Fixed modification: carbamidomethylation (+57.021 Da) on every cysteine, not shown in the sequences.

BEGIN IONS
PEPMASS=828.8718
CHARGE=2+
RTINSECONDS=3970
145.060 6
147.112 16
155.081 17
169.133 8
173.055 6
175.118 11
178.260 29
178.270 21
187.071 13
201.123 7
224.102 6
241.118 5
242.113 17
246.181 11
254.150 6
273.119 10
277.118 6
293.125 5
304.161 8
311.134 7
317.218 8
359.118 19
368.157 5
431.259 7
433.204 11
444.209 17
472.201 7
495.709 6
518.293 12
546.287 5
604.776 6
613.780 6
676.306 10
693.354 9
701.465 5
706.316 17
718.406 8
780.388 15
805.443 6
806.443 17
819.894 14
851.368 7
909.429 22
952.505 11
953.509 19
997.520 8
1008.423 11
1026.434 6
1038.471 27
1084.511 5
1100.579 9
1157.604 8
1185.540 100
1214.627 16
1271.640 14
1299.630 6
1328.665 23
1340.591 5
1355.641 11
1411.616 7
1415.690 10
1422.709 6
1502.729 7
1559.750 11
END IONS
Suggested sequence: GDEGIFEESFIEER
Confidence: 0.99
PTMs: none
Theoretical neutral mass: 1655.7315 Da
Mass error: -1.5 ppm
Bond coverage: 12 of 13
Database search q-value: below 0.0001
Stretches of unproven order: G1-D2
Assignments:
y1	175.118
y2	304.161
y3	433.204
y4	546.287
y5	693.354
y6	780.388
y7	909.429
y8	1038.471
y9	1185.540
y11	1355.641
b2	173.055
b4	359.118
b5	472.201
a2	145.060
a5	444.209

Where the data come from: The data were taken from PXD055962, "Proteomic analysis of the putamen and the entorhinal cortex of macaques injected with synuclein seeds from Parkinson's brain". Recorded for this sample: organism: Papio (baboon). The digest was prepared with trypsin. MS instrument: Orbitrap Fusion Lumos | fragmentation: HCD.